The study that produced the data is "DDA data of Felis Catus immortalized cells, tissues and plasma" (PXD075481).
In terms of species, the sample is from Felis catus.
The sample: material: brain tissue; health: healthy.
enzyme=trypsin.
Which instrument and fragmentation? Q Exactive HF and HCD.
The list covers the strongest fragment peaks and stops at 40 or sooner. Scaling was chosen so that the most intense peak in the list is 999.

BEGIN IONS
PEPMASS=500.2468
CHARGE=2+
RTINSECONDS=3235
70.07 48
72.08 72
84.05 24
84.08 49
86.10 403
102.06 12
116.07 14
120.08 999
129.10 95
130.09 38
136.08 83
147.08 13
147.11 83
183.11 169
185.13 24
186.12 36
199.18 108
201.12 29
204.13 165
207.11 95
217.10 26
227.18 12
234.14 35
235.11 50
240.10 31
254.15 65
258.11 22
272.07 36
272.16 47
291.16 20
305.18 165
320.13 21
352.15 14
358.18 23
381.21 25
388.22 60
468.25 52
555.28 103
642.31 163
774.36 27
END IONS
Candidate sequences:
- (pyro)-QVFSSYTGK - 99%
Mods: cyclisation to pyroglutamate on the N-terminus
Molecular formula: C46H66N10O15
Monoisotopic mass: 998.4709 Da
Error: +8.1 ppm
Backbone bonds with an ion: 6 of 8
From protein: protein-tyrosine-phosphatase (PTPRZ1, A0ABI7W2L8)
Protein's organism: Felis catus
Neutral mass: 998.479 Da
Order not fixed by the main ion series: Q1-F3
Fragment ions: 72.08 = imm V, 84.05 = a1, 84.08 = imm K-NH3, 120.08 = imm F, 129.10 = y1-H2O, 130.09 = y1-NH3, 136.08 = imm Y, 147.11 = y1, 183.11 = a2, 186.12 = y2-H2O, 204.13 = y2, 207.11 = FS-CO internal, 217.10 = FS-H2O internal, 235.11 = FS internal, 305.18 = y3, 352.15 = SYT internal, 358.18 = b3, 468.25 = y4, 555.28 = y5, 642.31 = y6